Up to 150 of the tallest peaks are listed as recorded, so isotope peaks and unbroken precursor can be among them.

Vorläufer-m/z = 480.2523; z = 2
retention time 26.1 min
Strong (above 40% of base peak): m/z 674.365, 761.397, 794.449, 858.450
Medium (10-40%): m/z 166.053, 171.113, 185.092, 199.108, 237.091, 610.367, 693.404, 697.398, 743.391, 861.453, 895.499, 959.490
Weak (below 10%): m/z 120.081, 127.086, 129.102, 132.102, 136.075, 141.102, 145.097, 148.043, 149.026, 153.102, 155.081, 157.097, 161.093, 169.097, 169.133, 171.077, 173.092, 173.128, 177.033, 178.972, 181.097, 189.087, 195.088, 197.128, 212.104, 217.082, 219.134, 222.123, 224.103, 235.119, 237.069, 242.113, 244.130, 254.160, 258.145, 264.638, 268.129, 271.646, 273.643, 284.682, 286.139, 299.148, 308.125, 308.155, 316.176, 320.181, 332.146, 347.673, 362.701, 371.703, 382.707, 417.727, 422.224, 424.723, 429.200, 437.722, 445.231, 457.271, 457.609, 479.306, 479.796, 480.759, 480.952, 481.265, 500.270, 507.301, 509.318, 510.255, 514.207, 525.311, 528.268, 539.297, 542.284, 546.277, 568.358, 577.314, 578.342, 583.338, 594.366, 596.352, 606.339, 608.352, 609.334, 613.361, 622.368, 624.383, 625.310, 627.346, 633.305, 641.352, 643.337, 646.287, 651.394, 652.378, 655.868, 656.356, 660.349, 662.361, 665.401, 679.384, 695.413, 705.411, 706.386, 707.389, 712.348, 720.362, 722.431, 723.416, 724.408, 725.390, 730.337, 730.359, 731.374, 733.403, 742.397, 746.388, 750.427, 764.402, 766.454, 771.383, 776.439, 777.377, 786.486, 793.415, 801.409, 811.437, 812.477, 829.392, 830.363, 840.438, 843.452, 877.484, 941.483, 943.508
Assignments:
ion	m/z
y1	166.053
y2	237.091
y3	308.125
y5	577.314
y6	674.365
y7	761.397
y8	858.450
b2	199.108
b3	286.139
b5	539.297
b6	652.378
b7	723.416
b8	794.449
y1-H2O	148.043
y2-CH4SO	173.092
y3-CH4SO	244.130
y6-CH4SO	610.367
y7-CH4SO	697.398
y7-H2O	743.391
y8-H2O	840.438
b2-H2O	181.097
b3-H2O	268.129
b7-H2O	705.411
b7-NH3	706.386
b8-H2O	776.439
a2	171.113
a3	258.145
a6	624.383
a8	766.454
int(PS-CO)	157.097
int(PS)	185.092
int(PR)	254.160
int(PRLAA)	509.318
int(PSPRLA)	622.368
b7-NH3+i	707.389
Suggested sequence: TPSPRLAAM[Oxidation] (confident)
Mods: oxidation on M9
Chemical formula: C40H70N12O13S
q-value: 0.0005
Protein: Serine/threonine-protein kinase PINK1, mitochondrial (PINK1, Q9BXM7)
Stretches of unproven order: none
Another precursor seems to contribute: VPHGHITSL (2+, m/z 480.77): y1 132.102, b2 197.128, y2 219.134, y3 320.181, b5 528.268, y6 627.346, b6 641.352, b7 742.397, y7 764.402, y8 861.453

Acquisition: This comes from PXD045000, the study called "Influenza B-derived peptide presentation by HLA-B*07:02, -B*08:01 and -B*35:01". Sample from Homo sapiens. Sample conditions: strain: C1R.B*07:02; material: B-lymphoblastoid cells; genotype: transfected with HLA-B*07:02; treatment: uninfected; extract: HLA class I peptides immunopurified with W6/32 antibody; fraction: pool 3. The samples were not digested with a protease. Run on Q Exactive.